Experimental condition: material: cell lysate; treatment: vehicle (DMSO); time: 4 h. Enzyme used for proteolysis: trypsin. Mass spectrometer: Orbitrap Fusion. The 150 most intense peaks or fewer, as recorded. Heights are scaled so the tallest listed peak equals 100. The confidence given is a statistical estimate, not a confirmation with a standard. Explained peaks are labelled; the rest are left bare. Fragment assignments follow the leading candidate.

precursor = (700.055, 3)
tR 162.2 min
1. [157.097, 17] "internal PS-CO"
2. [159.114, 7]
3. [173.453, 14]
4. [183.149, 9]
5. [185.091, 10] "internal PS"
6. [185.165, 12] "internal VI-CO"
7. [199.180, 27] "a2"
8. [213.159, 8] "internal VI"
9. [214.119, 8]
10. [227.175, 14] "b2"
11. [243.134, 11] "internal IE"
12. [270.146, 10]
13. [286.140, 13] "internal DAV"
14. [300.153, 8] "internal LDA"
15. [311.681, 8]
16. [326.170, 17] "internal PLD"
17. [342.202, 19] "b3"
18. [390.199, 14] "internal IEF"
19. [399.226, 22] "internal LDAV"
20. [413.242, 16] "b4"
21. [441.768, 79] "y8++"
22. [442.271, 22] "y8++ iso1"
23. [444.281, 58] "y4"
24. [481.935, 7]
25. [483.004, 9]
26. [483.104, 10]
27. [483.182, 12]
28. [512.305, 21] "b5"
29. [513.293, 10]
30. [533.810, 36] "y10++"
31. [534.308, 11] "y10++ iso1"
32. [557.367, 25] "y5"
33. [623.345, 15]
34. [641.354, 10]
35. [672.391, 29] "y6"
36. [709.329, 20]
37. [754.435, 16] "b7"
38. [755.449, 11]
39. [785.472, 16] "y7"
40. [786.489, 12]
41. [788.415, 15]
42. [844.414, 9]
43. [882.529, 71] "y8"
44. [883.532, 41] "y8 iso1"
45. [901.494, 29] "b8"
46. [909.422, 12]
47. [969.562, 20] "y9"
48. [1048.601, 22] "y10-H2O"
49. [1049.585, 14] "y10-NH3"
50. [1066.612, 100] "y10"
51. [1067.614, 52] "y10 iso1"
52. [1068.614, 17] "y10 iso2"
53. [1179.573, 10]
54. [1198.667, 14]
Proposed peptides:
* LLDAVIEFMPSPLDIPSIK 0.99
Backbone bonds with an ion: 13 of 18
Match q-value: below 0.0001
Precursor neutral mass: 2097.143 Da
Residues whose order the peaks leave open: I6-E7, P16-K19